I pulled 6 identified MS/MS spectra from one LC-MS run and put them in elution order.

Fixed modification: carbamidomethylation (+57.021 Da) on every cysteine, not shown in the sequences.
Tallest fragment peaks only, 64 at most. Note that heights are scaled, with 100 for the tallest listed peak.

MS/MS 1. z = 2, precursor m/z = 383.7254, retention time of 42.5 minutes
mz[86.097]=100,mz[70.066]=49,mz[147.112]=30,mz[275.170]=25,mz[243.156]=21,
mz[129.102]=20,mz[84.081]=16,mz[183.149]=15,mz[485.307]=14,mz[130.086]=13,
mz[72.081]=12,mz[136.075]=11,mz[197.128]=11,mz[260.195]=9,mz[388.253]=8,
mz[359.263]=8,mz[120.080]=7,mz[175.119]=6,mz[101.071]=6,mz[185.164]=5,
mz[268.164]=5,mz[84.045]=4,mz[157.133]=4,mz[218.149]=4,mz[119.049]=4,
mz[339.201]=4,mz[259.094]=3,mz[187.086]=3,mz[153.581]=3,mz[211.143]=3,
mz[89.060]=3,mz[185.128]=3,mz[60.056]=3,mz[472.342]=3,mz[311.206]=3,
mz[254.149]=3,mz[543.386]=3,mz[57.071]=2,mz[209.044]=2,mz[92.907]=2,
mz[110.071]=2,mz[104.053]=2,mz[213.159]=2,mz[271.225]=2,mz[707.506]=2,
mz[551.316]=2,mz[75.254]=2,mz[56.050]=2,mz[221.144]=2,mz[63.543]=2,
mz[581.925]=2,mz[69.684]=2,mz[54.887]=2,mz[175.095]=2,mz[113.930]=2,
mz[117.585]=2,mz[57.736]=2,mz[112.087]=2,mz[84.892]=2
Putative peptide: [-17.0265]-QGLPIGAK, probability 99%
Theoretical neutral mass: 765.4385 Da
Protein's organism: Nitrospira moscoviensis
Assignments:
mz[86.097]=100 <imm L/I>,mz[70.066]=49 <imm P>,mz[147.112]=30 <y1>,mz[275.170]=25 <y3>,mz[243.156]=21 <y5++>,
mz[129.102]=20 <y1-H2O>,mz[84.081]=16 <imm K-NH3>,mz[183.149]=15 <internal-LP-CO>,mz[485.307]=14 <y5>,mz[130.086]=13 <y1-NH3>,
mz[72.081]=12 <unassigned>,mz[136.075]=11 <unassigned>,mz[197.128]=11 <unassigned>,mz[260.195]=9 <unassigned>,mz[388.253]=8 <y4>,
mz[359.263]=8 <unassigned>,mz[120.080]=7 <unassigned>,mz[175.119]=6 <unassigned>,mz[101.071]=6 <imm Q>,mz[185.164]=5 <unassigned>,
mz[268.164]=5 <internal-GLP>,mz[84.045]=4 <a1>,mz[157.133]=4 <unassigned>,mz[218.149]=4 <y2>,mz[119.049]=4 <unassigned>,
mz[339.201]=4 <internal-PIGA>,mz[259.094]=3 <unassigned>,mz[187.086]=3 <unassigned>,mz[153.581]=3 <unassigned>,mz[211.143]=3 <internal-LP>,
mz[89.060]=3 <unassigned>,mz[185.128]=3 <unassigned>,mz[60.056]=3 <unassigned>,mz[472.342]=3 <unassigned>,mz[311.206]=3 <unassigned>,
mz[254.149]=3 <a3>,mz[543.386]=3 <unassigned>,mz[57.071]=2 <unassigned>,mz[209.044]=2 <unassigned>,mz[92.907]=2 <unassigned>,
mz[110.071]=2 <unassigned>,mz[104.053]=2 <unassigned>,mz[213.159]=2 <unassigned>,mz[271.225]=2 <unassigned>,mz[707.506]=2 <unassigned>,
mz[551.316]=2 <unassigned>,mz[75.254]=2 <unassigned>,mz[56.050]=2 <unassigned>,mz[221.144]=2 <unassigned>,mz[63.543]=2 <unassigned>,
mz[581.925]=2 <unassigned>,mz[69.684]=2 <unassigned>,mz[54.887]=2 <unassigned>,mz[175.095]=2 <unassigned>,mz[113.930]=2 <unassigned>,
mz[117.585]=2 <unassigned>,mz[57.736]=2 <unassigned>,mz[112.087]=2 <unassigned>,mz[84.892]=2 <unassigned>

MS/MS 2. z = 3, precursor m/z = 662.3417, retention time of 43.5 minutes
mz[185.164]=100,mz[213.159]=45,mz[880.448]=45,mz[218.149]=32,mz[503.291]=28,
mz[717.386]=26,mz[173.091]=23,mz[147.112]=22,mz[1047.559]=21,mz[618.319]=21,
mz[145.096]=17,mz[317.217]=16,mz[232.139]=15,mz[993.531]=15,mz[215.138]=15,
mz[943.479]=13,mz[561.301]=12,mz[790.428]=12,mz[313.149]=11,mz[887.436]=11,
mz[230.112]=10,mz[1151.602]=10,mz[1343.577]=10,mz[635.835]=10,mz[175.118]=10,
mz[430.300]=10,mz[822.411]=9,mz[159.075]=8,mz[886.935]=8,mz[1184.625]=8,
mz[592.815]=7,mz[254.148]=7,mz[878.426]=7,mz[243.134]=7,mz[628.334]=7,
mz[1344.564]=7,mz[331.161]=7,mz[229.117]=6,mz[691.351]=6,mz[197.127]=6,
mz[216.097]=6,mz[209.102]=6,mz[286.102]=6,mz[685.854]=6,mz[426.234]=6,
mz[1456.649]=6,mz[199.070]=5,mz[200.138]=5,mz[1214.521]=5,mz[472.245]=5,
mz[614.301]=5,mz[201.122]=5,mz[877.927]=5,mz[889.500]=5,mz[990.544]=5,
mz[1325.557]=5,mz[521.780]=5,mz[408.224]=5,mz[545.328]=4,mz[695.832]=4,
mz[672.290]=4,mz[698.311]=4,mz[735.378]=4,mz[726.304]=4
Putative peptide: VLESSVDAHGTVGSTDIVAK, probability 99%
Theoretical neutral mass: 1984.0113 Da
Protein's organism: Nitrospira moscoviensis
Assignments:
mz[185.164]=100 <a2>,mz[213.159]=45 <b2>,mz[880.448]=45 <unassigned>,mz[218.149]=32 <y2>,mz[503.291]=28 <unassigned>,
mz[717.386]=26 <unassigned>,mz[173.091]=23 <unassigned>,mz[147.112]=22 <y1>,mz[1047.559]=21 <y11>,mz[618.319]=21 <unassigned>,
mz[145.096]=17 <unassigned>,mz[317.217]=16 <y3>,mz[232.139]=15 <unassigned>,mz[993.531]=15 <unassigned>,mz[215.138]=15 <internal-LE-CO>,
mz[943.479]=13 <y19++>,mz[561.301]=12 <unassigned>,mz[790.428]=12 <y8>,mz[313.149]=11 <unassigned>,mz[887.436]=11 <y18++ 13C>,
mz[230.112]=10 <unassigned>,mz[1151.602]=10 <unassigned>,mz[1343.577]=10 <unassigned>,mz[635.835]=10 <unassigned>,mz[175.118]=10 <unassigned>,
mz[430.300]=10 <y4>,mz[822.411]=9 <y17++>,mz[159.075]=8 <internal-GT>,mz[886.935]=8 <y18++>,mz[1184.625]=8 <y12>,
mz[592.815]=7 <y12++>,mz[254.148]=7 <unassigned>,mz[878.426]=7 <y18-NH3++>,mz[243.134]=7 <internal-LE>,mz[628.334]=7 <y13++>,
mz[1344.564]=7 <unassigned>,mz[331.161]=7 <unassigned>,mz[229.117]=6 <internal-DI>,mz[691.351]=6 <unassigned>,mz[197.127]=6 <unassigned>,
mz[216.097]=6 <unassigned>,mz[209.102]=6 <internal-AH>,mz[286.102]=6 <unassigned>,mz[685.854]=6 <y14++>,mz[426.234]=6 <unassigned>,
mz[1456.649]=6 <unassigned>,mz[199.070]=5 <unassigned>,mz[200.138]=5 <y2-H2O>,mz[1214.521]=5 <unassigned>,mz[472.245]=5 <unassigned>,
mz[614.301]=5 <unassigned>,mz[201.122]=5 <y2-NH3>,mz[877.927]=5 <y18-H2O++>,mz[889.500]=5 <y9>,mz[990.544]=5 <y10>,
mz[1325.557]=5 <unassigned>,mz[521.780]=5 <unassigned>,mz[408.224]=5 <unassigned>,mz[545.328]=4 <y5>,mz[695.832]=4 <unassigned>,
mz[672.290]=4 <unassigned>,mz[698.311]=4 <unassigned>,mz[735.378]=4 <y15++>,mz[726.304]=4 <unassigned>

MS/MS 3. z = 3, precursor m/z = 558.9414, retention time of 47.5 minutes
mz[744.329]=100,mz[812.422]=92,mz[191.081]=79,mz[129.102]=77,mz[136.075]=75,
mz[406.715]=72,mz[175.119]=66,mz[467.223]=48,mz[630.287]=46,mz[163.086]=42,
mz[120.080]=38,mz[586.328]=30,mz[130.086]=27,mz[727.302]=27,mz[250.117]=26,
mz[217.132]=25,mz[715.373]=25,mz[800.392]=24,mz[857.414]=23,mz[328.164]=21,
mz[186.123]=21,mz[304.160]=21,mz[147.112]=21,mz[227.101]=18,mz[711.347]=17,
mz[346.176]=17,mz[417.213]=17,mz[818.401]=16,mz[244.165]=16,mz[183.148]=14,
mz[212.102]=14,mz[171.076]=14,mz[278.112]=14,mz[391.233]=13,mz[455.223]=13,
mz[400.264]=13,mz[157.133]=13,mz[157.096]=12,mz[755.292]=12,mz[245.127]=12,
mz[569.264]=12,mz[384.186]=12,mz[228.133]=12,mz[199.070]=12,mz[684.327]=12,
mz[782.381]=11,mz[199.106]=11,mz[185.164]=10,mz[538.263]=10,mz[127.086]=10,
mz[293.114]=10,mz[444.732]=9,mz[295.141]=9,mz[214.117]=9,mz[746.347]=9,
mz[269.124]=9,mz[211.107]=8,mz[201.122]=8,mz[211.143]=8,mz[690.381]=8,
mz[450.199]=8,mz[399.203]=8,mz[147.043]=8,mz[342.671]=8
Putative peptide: ESGKPFTAINYYER, probability 90%
Theoretical neutral mass: 1673.8049 Da
Protein's organism: Nitrospira moscoviensis
Assignments:
mz[744.329]=100 <y5>,mz[812.422]=92 <unassigned>,mz[191.081]=79 <unassigned>,mz[129.102]=77 <unassigned>,mz[136.075]=75 <imm Y>,
mz[406.715]=72 <unassigned>,mz[175.119]=66 <y1>,mz[467.223]=48 <y3>,mz[630.287]=46 <y4>,mz[163.086]=42 <unassigned>,
mz[120.080]=38 <imm F>,mz[586.328]=30 <unassigned>,mz[130.086]=27 <unassigned>,mz[727.302]=27 <y5-NH3>,mz[250.117]=26 <unassigned>,
mz[217.132]=25 <unassigned>,mz[715.373]=25 <unassigned>,mz[800.392]=24 <b8-H2O>,mz[857.414]=23 <y6>,mz[328.164]=21 <internal-PFT-H2O>,
mz[186.123]=21 <unassigned>,mz[304.160]=21 <y2>,mz[147.112]=21 <unassigned>,mz[227.101]=18 <unassigned>,mz[711.347]=17 <unassigned>,
mz[346.176]=17 <internal-PFT>,mz[417.213]=17 <internal-PFTA>,mz[818.401]=16 <b8>,mz[244.165]=16 <unassigned>,mz[183.148]=14 <unassigned>,
mz[212.102]=14 <unassigned>,mz[171.076]=14 <unassigned>,mz[278.112]=14 <unassigned>,mz[391.233]=13 <unassigned>,mz[455.223]=13 <unassigned>,
mz[400.264]=13 <unassigned>,mz[157.133]=13 <unassigned>,mz[157.096]=12 <unassigned>,mz[755.292]=12 <unassigned>,mz[245.127]=12 <unassigned>,
mz[569.264]=12 <unassigned>,mz[384.186]=12 <b4-H2O>,mz[228.133]=12 <unassigned>,mz[199.070]=12 <b2-H2O>,mz[684.327]=12 <unassigned>,
mz[782.381]=11 <unassigned>,mz[199.106]=11 <unassigned>,mz[185.164]=10 <unassigned>,mz[538.263]=10 <unassigned>,mz[127.086]=10 <unassigned>,
mz[293.114]=10 <unassigned>,mz[444.732]=9 <unassigned>,mz[295.141]=9 <unassigned>,mz[214.117]=9 <unassigned>,mz[746.347]=9 <unassigned>,
mz[269.124]=9 <unassigned>,mz[211.107]=8 <unassigned>,mz[201.122]=8 <unassigned>,mz[211.143]=8 <unassigned>,mz[690.381]=8 <unassigned>,
mz[450.199]=8 <y3-NH3>,mz[399.203]=8 <unassigned>,mz[147.043]=8 <unassigned>,mz[342.671]=8 <unassigned>

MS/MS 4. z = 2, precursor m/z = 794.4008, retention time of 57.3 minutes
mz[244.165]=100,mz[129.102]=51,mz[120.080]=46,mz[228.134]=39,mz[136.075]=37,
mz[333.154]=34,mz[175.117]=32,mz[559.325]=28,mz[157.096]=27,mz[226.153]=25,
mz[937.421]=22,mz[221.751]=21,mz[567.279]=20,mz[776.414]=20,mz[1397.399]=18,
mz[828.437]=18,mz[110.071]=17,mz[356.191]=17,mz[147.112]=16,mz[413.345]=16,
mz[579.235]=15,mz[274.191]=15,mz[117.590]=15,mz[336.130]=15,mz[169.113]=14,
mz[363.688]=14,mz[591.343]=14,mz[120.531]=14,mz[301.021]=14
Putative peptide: FGQAENIQVEIDPK, probability 90%
Theoretical neutral mass: 1586.7940 Da
Protein's organism: Nitrospira moscoviensis
Assignments:
mz[244.165]=100 <y2>,mz[129.102]=51 <y1-H2O>,mz[120.080]=46 <imm F>,mz[228.134]=39 <unassigned>,mz[136.075]=37 <unassigned>,
mz[333.154]=34 <b3>,mz[175.117]=32 <unassigned>,mz[559.325]=28 <unassigned>,mz[157.096]=27 <unassigned>,mz[226.153]=25 <y2-H2O>,
mz[937.421]=22 <unassigned>,mz[221.751]=21 <unassigned>,mz[567.279]=20 <unassigned>,mz[776.414]=20 <unassigned>,mz[1397.399]=18 <unassigned>,
mz[828.437]=18 <y7>,mz[110.071]=17 <unassigned>,mz[356.191]=17 <internal-NIQ>,mz[147.112]=16 <y1>,mz[413.345]=16 <unassigned>,
mz[579.235]=15 <unassigned>,mz[274.191]=15 <unassigned>,mz[117.590]=15 <unassigned>,mz[336.130]=15 <unassigned>,mz[169.113]=14 <unassigned>,
mz[363.688]=14 <unassigned>,mz[591.343]=14 <unassigned>,mz[120.531]=14 <unassigned>,mz[301.021]=14 <unassigned>

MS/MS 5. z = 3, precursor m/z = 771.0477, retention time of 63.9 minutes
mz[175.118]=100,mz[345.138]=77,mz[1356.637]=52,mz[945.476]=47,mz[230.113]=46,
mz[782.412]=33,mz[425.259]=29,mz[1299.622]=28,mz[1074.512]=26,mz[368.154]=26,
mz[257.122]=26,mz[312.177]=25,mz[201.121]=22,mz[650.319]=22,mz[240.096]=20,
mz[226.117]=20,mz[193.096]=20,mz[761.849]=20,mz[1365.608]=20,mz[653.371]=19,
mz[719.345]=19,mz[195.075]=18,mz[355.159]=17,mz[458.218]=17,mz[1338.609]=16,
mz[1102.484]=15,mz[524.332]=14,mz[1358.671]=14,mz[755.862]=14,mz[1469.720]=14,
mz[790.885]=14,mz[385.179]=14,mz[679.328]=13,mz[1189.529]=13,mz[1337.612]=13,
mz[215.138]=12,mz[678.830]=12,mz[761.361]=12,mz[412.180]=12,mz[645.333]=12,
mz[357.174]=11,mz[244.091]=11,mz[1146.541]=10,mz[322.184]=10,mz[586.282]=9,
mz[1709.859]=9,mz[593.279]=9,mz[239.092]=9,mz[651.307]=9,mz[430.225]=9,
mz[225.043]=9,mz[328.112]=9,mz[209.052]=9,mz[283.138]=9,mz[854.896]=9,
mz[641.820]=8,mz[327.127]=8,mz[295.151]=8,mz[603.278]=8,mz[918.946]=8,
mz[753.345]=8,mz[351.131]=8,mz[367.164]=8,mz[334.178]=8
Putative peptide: TQDIQQQLGPQEYEEVIHR, probability 99%
Theoretical neutral mass: 2310.1240 Da
Protein's organism: Nitrospira moscoviensis
Assignments:
mz[175.118]=100 <y1>,mz[345.138]=77 <b3>,mz[1356.637]=52 <y11>,mz[945.476]=47 <y7>,mz[230.113]=46 <b2>,
mz[782.412]=33 <y6>,mz[425.259]=29 <y3>,mz[1299.622]=28 <y10>,mz[1074.512]=26 <y8>,mz[368.154]=26 <unassigned>,
mz[257.122]=26 <internal-QQ>,mz[312.177]=25 <y2>,mz[201.121]=22 <unassigned>,mz[650.319]=22 <y10++>,mz[240.096]=20 <unassigned>,
mz[226.117]=20 <internal-PQ>,mz[193.096]=20 <unassigned>,mz[761.849]=20 <unassigned>,mz[1365.608]=20 <unassigned>,mz[653.371]=19 <y5>,
mz[719.345]=19 <unassigned>,mz[195.075]=18 <unassigned>,mz[355.159]=17 <internal-PQE>,mz[458.218]=17 <b4>,mz[1338.609]=16 <unassigned>,
mz[1102.484]=15 <unassigned>,mz[524.332]=14 <y4>,mz[1358.671]=14 <unassigned>,mz[755.862]=14 <unassigned>,mz[1469.720]=14 <y12>,
mz[790.885]=14 <y13-NH3++>,mz[385.179]=14 <internal-QQQ>,mz[679.328]=13 <y11++ 13C>,mz[1189.529]=13 <unassigned>,mz[1337.612]=13 <unassigned>,
mz[215.138]=12 <unassigned>,mz[678.830]=12 <y11++>,mz[761.361]=12 <unassigned>,mz[412.180]=12 <internal-GPQE>,mz[645.333]=12 <unassigned>,
mz[357.174]=11 <internal-QDI>,mz[244.091]=11 <internal-QD>,mz[1146.541]=10 <unassigned>,mz[322.184]=10 <unassigned>,mz[586.282]=9 <b5>,
mz[1709.859]=9 <unassigned>,mz[593.279]=9 <y9-NH3++>,mz[239.092]=9 <unassigned>,mz[651.307]=9 <unassigned>,mz[430.225]=9 <a4>,
mz[225.043]=9 <unassigned>,mz[328.112]=9 <b3-NH3>,mz[209.052]=9 <unassigned>,mz[283.138]=9 <internal-GPQ>,mz[854.896]=9 <unassigned>,
mz[641.820]=8 <unassigned>,mz[327.127]=8 <b3-H2O>,mz[295.151]=8 <y2-NH3>,mz[603.278]=8 <unassigned>,mz[918.946]=8 <y15-NH3++>,
mz[753.345]=8 <unassigned>,mz[351.131]=8 <unassigned>,mz[367.164]=8 <unassigned>,mz[334.178]=8 <unassigned>

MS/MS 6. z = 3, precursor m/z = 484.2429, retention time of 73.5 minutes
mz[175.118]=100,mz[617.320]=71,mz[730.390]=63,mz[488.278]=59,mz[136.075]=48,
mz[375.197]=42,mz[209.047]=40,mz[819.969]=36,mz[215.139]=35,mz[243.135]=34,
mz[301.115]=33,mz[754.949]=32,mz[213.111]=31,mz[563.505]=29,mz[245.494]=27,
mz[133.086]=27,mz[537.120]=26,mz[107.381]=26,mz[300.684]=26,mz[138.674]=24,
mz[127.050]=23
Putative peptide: DGQAYSVLELAER, probability 90%
Theoretical neutral mass: 1449.7100 Da
Protein's organism: Nitrospira moscoviensis
Assignments:
mz[175.118]=100 <y1>,mz[617.320]=71 <y5>,mz[730.390]=63 <unassigned>,mz[488.278]=59 <y4>,mz[136.075]=48 <imm Y>,
mz[375.197]=42 <y3>,mz[209.047]=40 <unassigned>,mz[819.969]=36 <unassigned>,mz[215.139]=35 <internal-LE-CO>,mz[243.135]=34 <internal-LE>,
mz[301.115]=33 <b3>,mz[754.949]=32 <unassigned>,mz[213.111]=31 <unassigned>,mz[563.505]=29 <unassigned>,mz[245.494]=27 <unassigned>,
mz[133.086]=27 <unassigned>,mz[537.120]=26 <unassigned>,mz[107.381]=26 <unassigned>,mz[300.684]=26 <unassigned>,mz[138.674]=24 <unassigned>,
mz[127.050]=23 <unassigned>

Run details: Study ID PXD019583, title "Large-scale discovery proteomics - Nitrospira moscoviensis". In terms of species, the sample is from Nitrospira moscoviensis. Sample conditions: run type: fraction series; strain: M-1; genome: NZ_CP011801.1; material: cells; medium: NOB mineral salts medium with nitrite; setting: membrane bioreactor, steady state; extract: soluble protein fraction, high pH reversed-phase fractionated; fraction: high pH fraction 3. Protease: trypsin. Analysis was carried out on Q Exactive.